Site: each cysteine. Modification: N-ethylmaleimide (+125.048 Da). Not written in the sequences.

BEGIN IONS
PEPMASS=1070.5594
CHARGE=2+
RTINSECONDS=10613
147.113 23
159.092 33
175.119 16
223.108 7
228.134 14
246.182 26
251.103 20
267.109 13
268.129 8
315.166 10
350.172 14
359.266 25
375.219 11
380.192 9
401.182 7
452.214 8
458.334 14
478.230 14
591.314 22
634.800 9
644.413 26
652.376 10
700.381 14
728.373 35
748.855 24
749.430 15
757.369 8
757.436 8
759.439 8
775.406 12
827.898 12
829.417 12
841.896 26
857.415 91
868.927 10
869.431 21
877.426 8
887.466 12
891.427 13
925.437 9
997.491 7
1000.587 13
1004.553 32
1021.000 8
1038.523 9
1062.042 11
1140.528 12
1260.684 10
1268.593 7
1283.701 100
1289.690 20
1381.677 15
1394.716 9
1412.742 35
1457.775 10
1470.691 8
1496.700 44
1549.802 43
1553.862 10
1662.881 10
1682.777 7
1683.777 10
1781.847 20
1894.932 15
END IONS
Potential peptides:
  SYVQLHEPADQIDWVIVK (0.99)
Modifications: none
Molecular formula: C99H150N24O29
Theoretical neutral mass: 2139.1001 Da
Precursor error: +2.0 ppm
Share of listed intensity explained: 76%
Bonds covered: 14 of 17
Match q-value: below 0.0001
Precursor neutral mass: 2139.104 Da
Stretches of unproven order: S1-Y2, P8-D10
Ion assignments:
147.113 y1
159.092 W immonium
223.108 a2
228.134 int(VQ)
246.182 y2
251.103 b2
267.109 int(HE)
350.172 b3
359.266 y3
380.192 int(LHE)
401.182 int(DWV)
458.334 y4
478.230 b4
591.314 b5
634.800 b11²⁺
644.413 y5
700.381 a6
728.373 b6
748.855 b13²⁺
759.439 y6
775.406 y13²⁺
829.417 a7
841.896 b14²⁺
857.415 b7
887.466 y15-NH3²⁺
891.427 b15²⁺
1000.587 y8
1062.042 precursor-NH3²⁺
1140.528 b10
1268.593 b11
1283.701 y11
1381.677 b12
1412.742 y12
1496.700 b13
1549.802 y13
1662.881 y14
1682.777 b14
1683.777 b14 13C
1781.847 b15
1894.932 b16

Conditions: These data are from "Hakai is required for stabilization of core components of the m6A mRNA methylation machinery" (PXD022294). Organism(s): Drosophila melanogaster. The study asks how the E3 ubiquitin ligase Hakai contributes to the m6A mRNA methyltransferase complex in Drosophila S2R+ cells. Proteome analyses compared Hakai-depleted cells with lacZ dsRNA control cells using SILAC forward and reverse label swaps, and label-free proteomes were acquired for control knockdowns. S2R+ cells depleted by dsRNA over 6 days, MG132 for 6 h before RIPA lysis; SILAC heavy/light lysates mixed 1:1, in-gel trypsin digestion, C18 StageTips; LC-MS/MS on Q Exactive Plus, MaxQuant quantification. Sample details: strain: S2R+; material: cells; genotype: control knockdown (lacZ dsRNA). Peptides were produced with trypsin as the protease. Recorded with HCD fragmentation (instrument: Q Exactive Plus).